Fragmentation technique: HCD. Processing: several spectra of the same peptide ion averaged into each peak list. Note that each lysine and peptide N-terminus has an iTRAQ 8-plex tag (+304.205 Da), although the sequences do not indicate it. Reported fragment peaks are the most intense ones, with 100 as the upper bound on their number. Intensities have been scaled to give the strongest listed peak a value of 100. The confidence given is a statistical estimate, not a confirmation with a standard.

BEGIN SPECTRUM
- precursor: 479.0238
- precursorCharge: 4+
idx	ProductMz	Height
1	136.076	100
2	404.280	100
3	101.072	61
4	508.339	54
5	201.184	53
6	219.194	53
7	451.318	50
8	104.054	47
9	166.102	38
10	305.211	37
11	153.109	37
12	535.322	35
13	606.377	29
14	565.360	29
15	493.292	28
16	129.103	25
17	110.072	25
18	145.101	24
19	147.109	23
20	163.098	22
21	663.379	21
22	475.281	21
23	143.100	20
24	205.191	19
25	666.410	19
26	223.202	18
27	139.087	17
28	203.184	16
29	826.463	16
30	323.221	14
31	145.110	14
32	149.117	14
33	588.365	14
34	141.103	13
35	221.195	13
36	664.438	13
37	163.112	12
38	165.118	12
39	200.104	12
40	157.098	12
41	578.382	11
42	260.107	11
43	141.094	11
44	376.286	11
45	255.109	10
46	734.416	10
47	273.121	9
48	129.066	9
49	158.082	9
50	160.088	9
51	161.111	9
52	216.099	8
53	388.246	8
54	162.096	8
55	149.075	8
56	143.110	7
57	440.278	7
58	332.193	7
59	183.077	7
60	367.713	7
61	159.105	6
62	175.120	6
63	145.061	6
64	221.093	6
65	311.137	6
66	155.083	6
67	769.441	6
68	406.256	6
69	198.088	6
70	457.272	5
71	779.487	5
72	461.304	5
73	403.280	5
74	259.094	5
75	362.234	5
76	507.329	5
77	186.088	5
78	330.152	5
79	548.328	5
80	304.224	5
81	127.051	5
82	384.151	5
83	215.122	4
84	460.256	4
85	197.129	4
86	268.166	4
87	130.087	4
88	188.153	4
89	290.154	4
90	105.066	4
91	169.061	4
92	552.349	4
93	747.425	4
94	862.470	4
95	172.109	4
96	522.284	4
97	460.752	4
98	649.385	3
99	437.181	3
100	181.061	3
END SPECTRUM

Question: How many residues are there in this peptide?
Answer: The peptide is 12 residues long.

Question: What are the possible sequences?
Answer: VMQAQGSQLTNK
Assignment confidence: 0.99
Lower-ranked matches: none

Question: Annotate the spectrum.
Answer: 101.07 imm(Q), 104.05 imm(M), 255.11 internal-QGS-H2O, 273.12 internal-QGS, 305.21 intact tag, 376.29 a1+, 404.28 b1+, 451.32 y1+, 507.33 a2+, 535.32 b2+, 548.33 y2-NH3+, 565.36 y2+, 649.39 y3-NH3+, 663.38 b3+, 666.41 y3+, 734.42 b4+, 779.49 y4+, 862.47 b5+

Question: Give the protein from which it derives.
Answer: Serine hydroxymethyltransferase (glyA, P0A825), residues 43 to 54.

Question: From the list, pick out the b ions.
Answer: b1, b2, b3, b4 and b5.

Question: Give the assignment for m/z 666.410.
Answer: The peak at m/z 666.410 is the ion y3+, which here means the last 3 residues (TNK), charge 1+.

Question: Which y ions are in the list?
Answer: y1, y2, y3 and y4.